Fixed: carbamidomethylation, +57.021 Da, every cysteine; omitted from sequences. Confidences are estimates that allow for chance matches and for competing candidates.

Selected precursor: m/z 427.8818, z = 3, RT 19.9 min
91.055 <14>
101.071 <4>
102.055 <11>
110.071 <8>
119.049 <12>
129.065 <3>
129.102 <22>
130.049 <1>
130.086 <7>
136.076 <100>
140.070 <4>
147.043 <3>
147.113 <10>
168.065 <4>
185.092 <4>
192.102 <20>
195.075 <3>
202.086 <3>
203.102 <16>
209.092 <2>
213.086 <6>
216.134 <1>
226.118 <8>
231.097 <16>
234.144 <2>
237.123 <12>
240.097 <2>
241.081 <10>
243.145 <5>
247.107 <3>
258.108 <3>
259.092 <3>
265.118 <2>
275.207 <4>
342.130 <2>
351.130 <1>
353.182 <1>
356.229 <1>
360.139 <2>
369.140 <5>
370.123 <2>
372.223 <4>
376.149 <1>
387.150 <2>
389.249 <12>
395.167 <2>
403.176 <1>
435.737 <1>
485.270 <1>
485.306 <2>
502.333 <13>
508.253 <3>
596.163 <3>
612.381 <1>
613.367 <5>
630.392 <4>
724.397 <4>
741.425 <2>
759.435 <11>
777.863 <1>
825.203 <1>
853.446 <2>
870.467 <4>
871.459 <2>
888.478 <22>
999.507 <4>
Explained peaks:
y1: 147.113
y4: 502.333
y6: 759.435
y7: 888.478
b2: 231.097
y1-H2O: 129.102
y1-NH3: 130.086
y4-NH3: 485.306
y5-H2O: 613.367
y6-H2O: 741.425
y7-H2O: 870.467
y7-NH3: 871.459
y7-H2O^2: 435.737
b2-H2O: 213.086
b3-H2O: 376.149
a2: 203.102
int. EQ-H2O: 240.097
int. EQ: 258.108
int. VKQ: 356.229
int. EQE-H2O: 369.140
int. EQE: 387.150
int. QEVK: 485.270
imm Q: 101.071
imm E: 102.055
imm Y: 136.076
Best match: TEYEQEVKQK
Conf.: 85%
Runners-up: TEYEEQVKQK [10%]
The order of two neighbouring residues is in doubt.
Chemical formula: C55H88N14O21
Theoretical neutral mass: 1280.6248 Da
Mass error: -1.0 ppm
Explained intensity: 60%
Backbone bonds with an ion: 5 of 9
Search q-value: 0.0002
Protein match: FAM184 domain-containing protein (A0A5K4FDM1)
Location: 800-809
Precursor neutral mass: 1280.624 Da

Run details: This sample is of Schistosoma mansoni origin. The sample: material: esophageal fragment of adult worm; time: adult, 45 days after mouse infection. The sample was digested using trypsin. Measured on Q Exactive HF.